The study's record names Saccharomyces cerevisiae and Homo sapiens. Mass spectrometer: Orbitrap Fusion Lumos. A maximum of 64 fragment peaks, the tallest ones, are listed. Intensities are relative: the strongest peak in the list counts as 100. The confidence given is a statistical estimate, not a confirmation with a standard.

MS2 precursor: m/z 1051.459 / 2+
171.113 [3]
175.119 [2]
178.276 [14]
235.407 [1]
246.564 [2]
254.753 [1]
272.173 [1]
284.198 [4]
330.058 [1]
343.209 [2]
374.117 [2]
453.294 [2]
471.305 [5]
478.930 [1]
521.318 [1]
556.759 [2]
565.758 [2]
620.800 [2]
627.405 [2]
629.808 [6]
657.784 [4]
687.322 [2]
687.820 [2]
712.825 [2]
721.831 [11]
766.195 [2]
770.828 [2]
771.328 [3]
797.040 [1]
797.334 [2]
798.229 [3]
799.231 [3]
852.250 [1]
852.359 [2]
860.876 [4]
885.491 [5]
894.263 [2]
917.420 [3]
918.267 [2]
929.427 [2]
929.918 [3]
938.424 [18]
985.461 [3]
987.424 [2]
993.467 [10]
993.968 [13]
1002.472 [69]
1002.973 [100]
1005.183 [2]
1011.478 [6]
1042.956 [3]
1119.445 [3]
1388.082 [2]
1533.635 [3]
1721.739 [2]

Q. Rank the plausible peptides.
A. {"GLLYDS(ph)DEEDEERPARK": "99%"}

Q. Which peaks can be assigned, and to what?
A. b(2) (171.113); b(3) (284.198); int(DEE) (374.117); y(4)-H2O (453.294); y(4) (471.305); y(10)-H2O++ (620.800); y(5) (627.405); y(10)++ (629.808); y(11)++ (687.322); y(11)++ isotope (687.820); y(12)-H3PO4++ (721.831); y(12)++ (770.828); y(12)++ isotope (771.328); y(14)-H3PO4++ (860.876); y(7) (885.491); y(15)-H3PO4++ (917.420); b(16)-H3PO4++ (929.427); b(16)-H3PO4++ isotope (929.918); precursor-H3PO4++ (1002.472); precursor-H3PO4++ isotope (1002.973); precursor-NH3++ (1042.956); b(10)-H3PO4 (1119.445); b(13)-H3PO4 (1533.635)

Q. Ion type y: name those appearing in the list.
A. y4, y5, y7, y10, y11 and y12.

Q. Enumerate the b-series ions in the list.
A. b2 and b3.